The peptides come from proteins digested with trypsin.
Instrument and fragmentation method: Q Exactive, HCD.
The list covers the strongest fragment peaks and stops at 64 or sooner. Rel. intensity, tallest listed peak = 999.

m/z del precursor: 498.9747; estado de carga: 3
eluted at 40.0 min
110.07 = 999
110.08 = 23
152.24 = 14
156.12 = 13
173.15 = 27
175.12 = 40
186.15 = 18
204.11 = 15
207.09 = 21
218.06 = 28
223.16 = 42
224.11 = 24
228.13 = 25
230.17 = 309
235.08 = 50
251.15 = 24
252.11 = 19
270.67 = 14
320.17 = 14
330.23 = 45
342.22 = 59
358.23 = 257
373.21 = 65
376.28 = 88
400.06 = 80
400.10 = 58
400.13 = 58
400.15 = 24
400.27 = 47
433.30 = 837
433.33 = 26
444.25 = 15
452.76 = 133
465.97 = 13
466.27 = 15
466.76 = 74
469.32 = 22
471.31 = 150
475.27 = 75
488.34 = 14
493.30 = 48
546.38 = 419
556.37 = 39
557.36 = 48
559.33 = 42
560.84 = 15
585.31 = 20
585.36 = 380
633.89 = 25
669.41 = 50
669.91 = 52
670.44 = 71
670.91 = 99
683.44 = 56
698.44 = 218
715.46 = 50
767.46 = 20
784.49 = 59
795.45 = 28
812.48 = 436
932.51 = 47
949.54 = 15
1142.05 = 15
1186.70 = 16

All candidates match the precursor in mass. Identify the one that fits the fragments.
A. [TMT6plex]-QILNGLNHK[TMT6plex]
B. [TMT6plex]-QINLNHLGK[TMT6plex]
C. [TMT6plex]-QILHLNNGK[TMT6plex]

Choice B, [TMT6plex]-QINLNHLGK[TMT6plex]. b and y ions matched in the spectrum: 4 for A, 12 for B and 4 for C.

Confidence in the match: 0.99
Ion assignments: 110.07 = imm H, 433.30 = y2, 812.48 = b5, 546.38 = y3, 585.36 = b3, 230.17 = tag ion, 358.23 = b1, 698.44 = b4, 471.31 = b2, 376.28 = y1, 475.27 = b6^2, 466.76 = b6-NH3^2, 670.44 = a4, 342.22 = y4^2, 784.49 = a5, 683.44 = y4, 557.36 = a3, 493.30 = parent-NH3^3, 932.51 = b6-NH3, 330.23 = a1, 223.16 = HL-CO internal, 795.45 = b5-NH3, 228.13 = IN internal, 224.11 = NH-CO internal, 251.15 = HL internal, 252.11 = NH internal, 466.27 = b6-H2O^2, 560.84 = y8-NH3^2, 949.54 = b6